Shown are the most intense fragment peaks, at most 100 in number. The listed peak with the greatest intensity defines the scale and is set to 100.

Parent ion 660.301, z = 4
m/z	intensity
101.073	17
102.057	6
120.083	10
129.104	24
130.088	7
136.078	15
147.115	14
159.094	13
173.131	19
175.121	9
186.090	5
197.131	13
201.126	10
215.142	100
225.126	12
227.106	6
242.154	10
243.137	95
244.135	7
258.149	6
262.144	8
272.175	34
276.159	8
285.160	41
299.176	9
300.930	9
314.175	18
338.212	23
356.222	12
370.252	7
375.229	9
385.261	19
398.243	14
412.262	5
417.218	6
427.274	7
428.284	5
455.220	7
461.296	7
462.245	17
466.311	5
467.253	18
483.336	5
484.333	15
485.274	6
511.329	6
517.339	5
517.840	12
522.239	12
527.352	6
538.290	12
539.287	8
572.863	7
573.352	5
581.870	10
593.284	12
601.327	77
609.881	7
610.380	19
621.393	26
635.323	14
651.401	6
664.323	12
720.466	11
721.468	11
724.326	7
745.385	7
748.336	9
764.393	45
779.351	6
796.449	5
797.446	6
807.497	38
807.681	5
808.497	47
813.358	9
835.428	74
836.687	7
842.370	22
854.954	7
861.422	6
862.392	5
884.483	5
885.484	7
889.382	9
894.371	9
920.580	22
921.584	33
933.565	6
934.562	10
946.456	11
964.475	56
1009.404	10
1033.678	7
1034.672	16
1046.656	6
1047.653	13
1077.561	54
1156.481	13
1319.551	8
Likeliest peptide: LSYRDPENTDKYFDDDAMWEK (90%)
Modifications: none
Calculated monoisotopic mass: 2637.1329 Da
Cleavages seen: 15 of 20
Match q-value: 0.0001
From protein: Threonine--tRNA ligase (thrS, A0AAW9KAG6)
Position in protein: 422-442
Protein's organism: Carnobacterium maltaromaticum
Neutral mass: 2637.175 Da
Order not shown by the fragments: Y3-D5, P6-E7, N8-D10
Labelled peaks:
y1: 147.115
y2: 276.159
y3: 462.245
y4: 593.284
y5: 664.323
y6: 779.351
y7: 894.371
y8: 1009.404
y9: 1156.481
y10: 1319.551
y11++: 724.326
y14++: 889.382
y19+++: 813.358
y20+++: 842.370
b2: 201.126
b5: 635.323
b7: 861.422
y1-H2O: 129.104
y1-NH3: 130.088
y2-H2O: 258.149
a2: 173.131
Imm-E: 102.057
Imm-F: 120.083
Imm-Y: 136.078
Imm-W: 159.094
Likely also present: EILEAYPEIDK, charge 2, m/z 660.35; its peaks: b2 243.137, y2 262.144, b3 356.222, y3 375.229, y5 601.327, y6 764.393, y7 835.428, y8 964.475, y9 1077.561

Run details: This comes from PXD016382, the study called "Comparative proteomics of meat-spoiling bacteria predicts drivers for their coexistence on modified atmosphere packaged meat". Sample details: material: bacterial cells; medium: meat simulation medium; time: exponential growth phase. Digestion enzyme: trypsin. Tandem mass spectra were obtained on Q Exactive HF-X by means of HCD fragmentation.